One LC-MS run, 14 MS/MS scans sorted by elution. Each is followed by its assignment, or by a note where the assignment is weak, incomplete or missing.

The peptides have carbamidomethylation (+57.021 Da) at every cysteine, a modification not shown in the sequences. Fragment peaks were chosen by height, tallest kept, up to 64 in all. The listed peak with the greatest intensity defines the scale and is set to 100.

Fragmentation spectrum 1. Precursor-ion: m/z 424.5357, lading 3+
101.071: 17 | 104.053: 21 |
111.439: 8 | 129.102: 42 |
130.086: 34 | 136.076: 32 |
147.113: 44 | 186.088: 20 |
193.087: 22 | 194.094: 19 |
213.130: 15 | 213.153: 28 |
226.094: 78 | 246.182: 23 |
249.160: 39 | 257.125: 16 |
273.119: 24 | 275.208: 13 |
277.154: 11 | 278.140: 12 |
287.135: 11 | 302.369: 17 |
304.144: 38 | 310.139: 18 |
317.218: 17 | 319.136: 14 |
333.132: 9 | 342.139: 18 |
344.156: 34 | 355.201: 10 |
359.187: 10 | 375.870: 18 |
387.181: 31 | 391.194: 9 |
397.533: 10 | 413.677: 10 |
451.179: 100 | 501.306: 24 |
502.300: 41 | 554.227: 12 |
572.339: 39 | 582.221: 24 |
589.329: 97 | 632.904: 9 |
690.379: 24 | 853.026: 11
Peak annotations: 147.11 [y1 +K]; 246.18 [y2 +V]; 317.22 [y3 +A]; 502.30 [y5 +GQ]; 589.33 [y6 +S]; 690.38 [y7 +T]; 304.14 [b2 +RM(ox)]; 451.18 [b3 +M(ox)]; 226.09 [b3^2]; 582.22 [b4 +M]; 342.14 [b5^2 +T]; 129.10 [y1-18]; 130.09 [y1-17]; 387.18 [b3-64]; 333.13 [b5-18^2]; 554.23 [a4]; 186.09 [internal-GQ]; 257.13 [internal-GQA]; 273.12 [internal-SGQ]; 344.16 [internal-SGQA]; 101.07 [immonium Q]; 104.05 [immonium M]
Possible identities:
- RM(ox)M(ox)MTSGQAVK, fairly confident
Molecular formula: C49H90N16O17S3
Calculated mass: 1270.5832 Da

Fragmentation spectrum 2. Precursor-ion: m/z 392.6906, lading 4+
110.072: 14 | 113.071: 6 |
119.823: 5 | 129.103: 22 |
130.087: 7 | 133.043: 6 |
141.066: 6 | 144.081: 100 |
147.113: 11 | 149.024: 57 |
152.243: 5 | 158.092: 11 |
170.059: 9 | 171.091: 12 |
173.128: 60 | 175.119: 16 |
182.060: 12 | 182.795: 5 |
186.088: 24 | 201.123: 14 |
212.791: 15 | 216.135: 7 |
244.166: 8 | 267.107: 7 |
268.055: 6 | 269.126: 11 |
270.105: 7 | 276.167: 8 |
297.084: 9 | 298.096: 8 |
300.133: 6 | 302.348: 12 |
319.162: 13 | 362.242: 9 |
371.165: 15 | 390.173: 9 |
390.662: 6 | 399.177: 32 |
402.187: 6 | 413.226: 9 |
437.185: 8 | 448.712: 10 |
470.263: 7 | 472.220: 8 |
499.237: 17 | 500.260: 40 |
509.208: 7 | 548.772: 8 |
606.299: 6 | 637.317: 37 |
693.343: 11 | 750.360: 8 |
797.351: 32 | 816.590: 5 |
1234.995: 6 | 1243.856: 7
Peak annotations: 175.12 [y1 +R]; 276.17 [y2 +T]; 413.23 [y3 +H]; 500.26 [y4 +S]; 637.32 [y5 +H]; 319.16 [y5^2]; 797.35 [y6 +C]; 399.18 [y6^2]; 448.71 [y7^2 +V]; 499.24 [y8^2 +T]; 548.77 [y9^2 +V]; 186.09 [b2 +NA]; 300.13 [b3 +N]; 371.17 [b4 +A]; 472.22 [b5 +T]; 390.17 [y6-18^2]; 390.66 [y6-17^2]; 158.09 [a2]; 110.07 [immonium H]; 133.04 [immonium C(cam)]
Possible identities:
- NANATVTVCHSHTR, confident
Molecular formula: C62H102N24O22S
Calculated mass: 1566.7321 Da

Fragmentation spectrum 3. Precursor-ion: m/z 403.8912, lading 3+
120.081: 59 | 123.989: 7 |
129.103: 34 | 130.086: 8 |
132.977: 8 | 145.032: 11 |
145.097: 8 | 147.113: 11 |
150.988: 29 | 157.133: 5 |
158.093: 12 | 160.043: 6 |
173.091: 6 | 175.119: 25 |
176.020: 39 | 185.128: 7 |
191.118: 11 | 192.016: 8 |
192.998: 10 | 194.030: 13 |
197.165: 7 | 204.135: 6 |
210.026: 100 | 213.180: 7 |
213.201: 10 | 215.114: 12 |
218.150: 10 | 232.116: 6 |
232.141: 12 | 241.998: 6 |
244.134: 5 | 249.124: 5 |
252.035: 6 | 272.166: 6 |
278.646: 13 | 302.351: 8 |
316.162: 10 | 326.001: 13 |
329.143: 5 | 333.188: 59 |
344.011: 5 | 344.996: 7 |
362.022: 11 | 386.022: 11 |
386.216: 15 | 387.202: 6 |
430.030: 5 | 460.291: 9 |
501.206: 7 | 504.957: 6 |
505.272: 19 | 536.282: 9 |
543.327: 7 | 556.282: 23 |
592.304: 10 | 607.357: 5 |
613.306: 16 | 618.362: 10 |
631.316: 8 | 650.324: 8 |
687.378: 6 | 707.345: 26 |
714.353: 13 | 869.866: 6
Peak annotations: 175.12 [y1 +R]; 232.14 [y2 +G]; 333.19 [y3 +T]; 505.27 [y5 +TA]; 592.30 [y6 +S]; 460.29 [b4]; 618.36 [b6 +TG]; 158.09 [y1-17]; 215.11 [y2-17]; 316.16 [y3-17]; 386.22 [y4-18]; 387.20 [y4-17]; 244.13 [y5-18^2]; 631.32 [y7-18]; 543.33 [b5-18]; 272.17 [b5-18^2]; 687.38 [b7-18]; 120.08 [immonium F]
Possible identities:
- KIAFTGSTATGR, confident
Molecular formula: C52H88N16O17
Calculated mass: 1208.6513 Da

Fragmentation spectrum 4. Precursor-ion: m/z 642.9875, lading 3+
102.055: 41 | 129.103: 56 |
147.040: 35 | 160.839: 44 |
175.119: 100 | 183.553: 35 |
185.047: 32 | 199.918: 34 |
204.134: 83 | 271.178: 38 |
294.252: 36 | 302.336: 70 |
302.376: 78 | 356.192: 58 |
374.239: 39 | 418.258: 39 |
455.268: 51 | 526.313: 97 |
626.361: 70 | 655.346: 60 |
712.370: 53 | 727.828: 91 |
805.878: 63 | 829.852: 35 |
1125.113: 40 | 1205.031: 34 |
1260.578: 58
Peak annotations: 204.13 [y2 +GK]; 374.24 [y4 +GI]; 455.27 [b4]; 526.31 [b5 +A]; 655.35 [b6 +E]; 712.37 [b7 +G]; 1260.58 [b12]; 727.83 [b14^2 +HG]; 805.88 [b16^2 +VG]; 129.10 [y1-18]; 102.06 [immonium E]
Possible identities:
- RALNAEGTCTGEHGVGIGK, confident
Molecular formula: C78H131N27O28S
Calculated mass: 1925.9378 Da

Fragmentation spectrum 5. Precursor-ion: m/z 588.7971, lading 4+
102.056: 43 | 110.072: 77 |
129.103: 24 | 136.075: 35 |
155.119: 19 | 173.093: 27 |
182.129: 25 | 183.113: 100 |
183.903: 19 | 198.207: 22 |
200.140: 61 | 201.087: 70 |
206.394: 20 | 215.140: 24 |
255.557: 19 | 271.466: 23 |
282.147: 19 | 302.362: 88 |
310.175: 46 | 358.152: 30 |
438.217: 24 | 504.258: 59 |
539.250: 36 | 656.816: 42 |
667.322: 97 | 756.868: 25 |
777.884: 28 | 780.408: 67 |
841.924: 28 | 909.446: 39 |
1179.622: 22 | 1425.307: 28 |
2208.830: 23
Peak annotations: 310.18 [y2 +YK]; 504.26 [y4 +GH]; 667.32 [y5 +Y]; 780.41 [y6 +L]; 909.45 [y7 +E]; 756.87 [y12^2]; 841.92 [y14^2 +GI]; 129.10 [y1-18]; 282.15 [b3-17]; 539.25 [b5-18]; 656.82 [b12-18^2]; 777.88 [b14-18^2]; 200.14 [a2]; 173.09 [internal-AE-28]; 201.09 [internal-AE]; 358.15 [internal-YGH]; 102.06 [immonium E]; 110.07 [immonium H]; 136.08 [immonium Y]
Possible identities:
- QVAEELGIHSHELELYGHYK, fairly confident
Molecular formula: C106H158N28O33
Calculated mass: 2351.1546 Da

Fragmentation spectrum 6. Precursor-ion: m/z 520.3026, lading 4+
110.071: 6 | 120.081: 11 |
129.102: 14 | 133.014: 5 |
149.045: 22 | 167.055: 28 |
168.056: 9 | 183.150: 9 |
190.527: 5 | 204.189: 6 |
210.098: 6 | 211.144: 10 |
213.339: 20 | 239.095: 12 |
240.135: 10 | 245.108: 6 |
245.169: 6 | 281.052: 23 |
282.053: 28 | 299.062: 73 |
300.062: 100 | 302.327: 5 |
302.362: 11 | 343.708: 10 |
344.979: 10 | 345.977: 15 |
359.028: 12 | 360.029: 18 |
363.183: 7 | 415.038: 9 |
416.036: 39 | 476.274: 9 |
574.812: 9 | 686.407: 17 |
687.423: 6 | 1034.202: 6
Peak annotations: 363.18 [y3 +TDK]; 476.27 [y4 +I]; 686.41 [y6 +PI]; 343.71 [y6^2]; 129.10 [y1-18]; 211.14 [b2-17]; 574.81 [b12-18^2]; 110.07 [immonium H]
Possible identities:
- KVTVIGGHSGETIIPIITDK, tentative

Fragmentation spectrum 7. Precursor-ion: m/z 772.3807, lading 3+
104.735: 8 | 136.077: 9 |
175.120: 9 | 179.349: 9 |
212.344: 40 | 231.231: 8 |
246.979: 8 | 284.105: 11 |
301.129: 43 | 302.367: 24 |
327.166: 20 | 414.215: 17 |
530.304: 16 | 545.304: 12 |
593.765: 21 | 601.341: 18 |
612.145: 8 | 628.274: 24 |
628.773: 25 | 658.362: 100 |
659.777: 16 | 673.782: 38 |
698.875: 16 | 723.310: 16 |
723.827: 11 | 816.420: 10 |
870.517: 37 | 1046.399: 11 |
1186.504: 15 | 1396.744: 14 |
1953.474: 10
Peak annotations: 175.12 [y1 +R]; 530.30 [y6]; 601.34 [y7 +A]; 658.36 [y8 +G]; 870.52 [y10 +VI]; 301.13 [b2 +YH]; 414.22 [b3 +I]; 1186.50 [b9]; 593.77 [b9^2]; 673.78 [b10^2 +C]; 723.31 [b11^2 +V]; 136.08 [immonium Y]
Possible identities:
- YHIIDHEYDCVVIGAGGAGLR, fairly confident
Molecular formula: C102H155N29O31S
Calculated mass: 2314.1165 Da

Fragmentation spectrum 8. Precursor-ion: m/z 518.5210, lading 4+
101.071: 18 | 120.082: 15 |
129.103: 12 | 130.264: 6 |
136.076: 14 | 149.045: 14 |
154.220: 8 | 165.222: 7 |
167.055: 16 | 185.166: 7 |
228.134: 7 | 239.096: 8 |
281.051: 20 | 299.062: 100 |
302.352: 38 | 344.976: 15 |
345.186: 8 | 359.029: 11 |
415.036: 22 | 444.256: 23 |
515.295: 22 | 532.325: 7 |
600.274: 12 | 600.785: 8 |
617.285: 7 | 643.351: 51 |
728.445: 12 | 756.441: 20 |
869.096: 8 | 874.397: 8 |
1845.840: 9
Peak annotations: 345.19 [b3 +RST]; 444.26 [b4 +V]; 515.30 [b5 +A]; 643.35 [b6 +Q]; 756.44 [b7 +L]; 129.10 [y1-18]; 600.27 [y10-17^2]; 728.45 [a7]; 101.07 [immonium Q]
Possible identities:
- RSTVAQLVQTLEQHDAM(ox)K, fairly confident
Molecular formula: C86H147N27O30S
Calculated mass: 2070.0528 Da

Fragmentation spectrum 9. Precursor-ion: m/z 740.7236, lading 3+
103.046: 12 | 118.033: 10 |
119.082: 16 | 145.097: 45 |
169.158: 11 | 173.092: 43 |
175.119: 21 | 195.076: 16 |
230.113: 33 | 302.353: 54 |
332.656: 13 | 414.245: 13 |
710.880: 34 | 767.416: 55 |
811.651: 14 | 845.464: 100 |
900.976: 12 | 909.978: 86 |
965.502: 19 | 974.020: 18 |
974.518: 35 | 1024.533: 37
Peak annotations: 175.12 [y1 +R]; 710.88 [y12^2]; 767.42 [y13^2 +I]; 845.46 [y15^2 +GV]; 909.98 [y16^2 +E]; 974.02 [y17^2 +Q]; 1024.53 [y18^2 +T]; 173.09 [b2 +TA]; 900.98 [y16-18^2]; 965.50 [y17-17^2]; 145.10 [a2]; 230.11 [internal-TQ]; 974.52 [y17^2 iso1]
Possible identities:
- TATQEGVISFWRGNTANVIR, fairly confident
Molecular formula: C97H154N30O30
Calculated mass: 2219.1447 Da

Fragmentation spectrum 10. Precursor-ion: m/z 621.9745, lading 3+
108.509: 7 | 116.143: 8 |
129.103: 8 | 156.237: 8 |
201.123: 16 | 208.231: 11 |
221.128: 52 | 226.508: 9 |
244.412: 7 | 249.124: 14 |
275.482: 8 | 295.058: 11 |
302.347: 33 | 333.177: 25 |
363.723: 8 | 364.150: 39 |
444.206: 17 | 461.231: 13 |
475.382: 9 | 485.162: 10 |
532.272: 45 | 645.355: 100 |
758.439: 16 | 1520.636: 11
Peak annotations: 333.18 [y3 +GEK]; 461.23 [y4 +Q]; 532.27 [y5 +A]; 645.36 [y6 +L]; 758.44 [y7 +I]; 249.12 [b2 +TF]; 364.15 [b3 +D]; 129.10 [y1-18]; 444.21 [y4-17]; 221.13 [a2]
Possible identities:
- TFDLQSDANNILAQGEK, fairly confident
Molecular formula: C79H126N22O30
Calculated mass: 1862.9010 Da

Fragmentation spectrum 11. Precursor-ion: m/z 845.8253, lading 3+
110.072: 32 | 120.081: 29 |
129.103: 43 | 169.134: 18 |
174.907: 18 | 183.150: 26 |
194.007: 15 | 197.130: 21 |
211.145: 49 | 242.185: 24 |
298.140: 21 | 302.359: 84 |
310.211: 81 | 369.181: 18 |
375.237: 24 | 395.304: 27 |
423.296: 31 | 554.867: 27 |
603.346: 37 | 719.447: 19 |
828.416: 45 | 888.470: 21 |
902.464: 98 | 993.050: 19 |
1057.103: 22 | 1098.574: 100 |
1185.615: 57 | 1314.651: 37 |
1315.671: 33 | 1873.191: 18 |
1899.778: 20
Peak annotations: 375.24 [y3 +ISR]; 603.35 [y5 +ID]; 902.46 [y8 +PSD]; 1098.57 [y10 +PV]; 1185.62 [y11 +S]; 1314.65 [y12 +E]; 993.05 [y18^2]; 1057.10 [y19^2 +K]; 211.15 [b2 +LP]; 310.21 [b3 +V]; 423.30 [b4 +I]; 554.87 [b10^2]; 719.45 [b13^2 +LES]; 183.15 [a2]; 395.30 [a4]; 169.13 [internal-PV-28]; 197.13 [internal-PV]; 242.19 [internal-IK]; 110.07 [immonium H]
Possible identities:
- LPVIKPLPLHLESPVPSDIDISR, confident
Molecular formula: C117H195N29O33
Calculated mass: 2534.4472 Da

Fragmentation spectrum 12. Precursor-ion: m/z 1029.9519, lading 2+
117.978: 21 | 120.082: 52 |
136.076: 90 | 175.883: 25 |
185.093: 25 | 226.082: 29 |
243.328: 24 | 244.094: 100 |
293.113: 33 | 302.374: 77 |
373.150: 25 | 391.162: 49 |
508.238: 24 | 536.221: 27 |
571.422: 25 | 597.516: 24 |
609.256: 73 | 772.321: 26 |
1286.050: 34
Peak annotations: 609.26 [y5]; 772.32 [y6 +Y]; 244.09 [b2 +EN]; 391.16 [b3 +F]; 293.11 [y2-18]; 226.08 [b2-18]; 373.15 [b3-18]; 536.22 [b4-18]; 185.09 [internal-PS]; 120.08 [immonium F]; 136.08 [immonium Y]
Possible identities:
- ENFYELTDFKYPSNYE, fairly confident
Molecular formula: C96H127N19O32
Calculated mass: 2057.8895 Da

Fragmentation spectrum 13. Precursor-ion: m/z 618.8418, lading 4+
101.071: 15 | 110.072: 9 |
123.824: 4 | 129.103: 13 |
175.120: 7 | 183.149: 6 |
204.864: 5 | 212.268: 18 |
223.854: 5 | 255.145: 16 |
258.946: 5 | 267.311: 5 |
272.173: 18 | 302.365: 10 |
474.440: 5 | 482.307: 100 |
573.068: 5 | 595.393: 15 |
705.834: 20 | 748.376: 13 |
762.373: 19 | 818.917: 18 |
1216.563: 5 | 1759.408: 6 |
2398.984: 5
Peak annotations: 175.12 [y1 +R]; 272.17 [y2 +P]; 482.31 [y4 +PL]; 595.39 [y5 +L]; 1216.56 [b11]; 705.83 [b13^2 +HG]; 762.37 [b14^2 +L]; 818.92 [b15^2 +L]; 255.15 [y2-17]; 101.07 [immonium Q]; 110.07 [immonium H]
Possible identities:
- KISDINDDDSIHGLLIQLPLPR, fairly confident
Molecular formula: C109H182N30O35
Calculated mass: 2471.3384 Da

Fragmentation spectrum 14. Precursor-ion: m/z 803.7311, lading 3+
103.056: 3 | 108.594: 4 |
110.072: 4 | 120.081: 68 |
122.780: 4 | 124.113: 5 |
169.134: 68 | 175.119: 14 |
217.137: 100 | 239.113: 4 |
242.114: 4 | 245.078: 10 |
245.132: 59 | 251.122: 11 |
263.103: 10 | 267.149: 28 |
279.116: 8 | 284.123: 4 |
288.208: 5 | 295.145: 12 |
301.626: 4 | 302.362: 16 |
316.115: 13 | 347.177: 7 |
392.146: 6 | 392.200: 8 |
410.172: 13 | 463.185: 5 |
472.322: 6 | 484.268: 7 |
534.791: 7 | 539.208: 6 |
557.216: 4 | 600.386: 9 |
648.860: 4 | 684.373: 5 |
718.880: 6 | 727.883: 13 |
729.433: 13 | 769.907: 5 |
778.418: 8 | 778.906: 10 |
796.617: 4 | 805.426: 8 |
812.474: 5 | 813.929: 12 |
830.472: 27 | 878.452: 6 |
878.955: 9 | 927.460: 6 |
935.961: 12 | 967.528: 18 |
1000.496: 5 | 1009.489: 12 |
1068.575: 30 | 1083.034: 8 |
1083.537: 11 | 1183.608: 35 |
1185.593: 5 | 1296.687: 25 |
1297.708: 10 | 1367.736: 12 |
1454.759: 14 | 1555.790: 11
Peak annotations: 175.12 [y1 +R]; 288.21 [y2 +L]; 472.32 [y4 +AL]; 600.39 [y5 +Q]; 729.43 [y6 +E]; 830.47 [y7 +T]; 967.53 [y8 +H]; 484.27 [y8^2]; 1068.58 [y9 +T]; 534.79 [y9^2]; 1183.61 [y10 +D]; 1296.69 [y11 +L]; 648.86 [y11^2]; 1367.74 [y12 +A]; 684.37 [y12^2]; 1454.76 [y13 +S]; 727.88 [y13^2]; 1555.79 [y14 +T]; 778.42 [y14^2]; 813.93 [y15^2 +A]; 878.45 [y16^2 +E]; 935.96 [y17^2 +D]; 1009.49 [y18^2 +F]; 1083.03 [y19^2 +F]; 245.13 [b2 +IM]; 392.20 [b3 +F]; 812.47 [y7-18]; 718.88 [y13-18^2]; 769.91 [y14-17^2]; 805.43 [y15-17^2]; 927.46 [y17-17^2]; 1000.50 [y18-18^2]; 217.14 [a2]; 239.11 [internal-TH]; 245.08 [internal-DE]; 251.12 [internal-MF-28]; 263.10 [internal-FD]; 267.15 [internal-FF-28]; 279.12 [internal-MF]; 295.15 [internal-FF]; 316.12 [internal-DEA]; 392.15 [internal-FDE]; 410.17 [internal-FFD]; 463.19 [internal-FDEA]; 110.07 [immonium H]; 120.08 [immonium F]; 878.96 [y16^2 iso1]; 1083.54 [y19^2 iso1]
Possible identities:
- IMFFDEATSALDTHTEQALLR, confident
Molecular formula: C106H165N27O35S
Calculated mass: 2408.1682 Da

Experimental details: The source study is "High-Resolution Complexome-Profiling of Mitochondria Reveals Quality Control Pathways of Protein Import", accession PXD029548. The specimen is from Saccharomyces cerevisiae. Complexome profiling of yeast mitochondria: digitonin-solubilised mitochondrial protein assemblies were separated by blue native gel electrophoresis, the gel lane was cryo-sliced into 0.3 mm slices and each slice was analysed by quantitative LC-MS to build abundance-mass profiles for the mitochondrial proteome. The profiles were used to find assemblies and quality-control factors at the protein import gate. The sample: material: isolated mitochondria; extract: digitonin-solubilised protein complexes, blue native gel slice; fraction: gel slice 113. Enzyme used for proteolysis: trypsin. Acquisition was done on Orbitrap Exploris 480.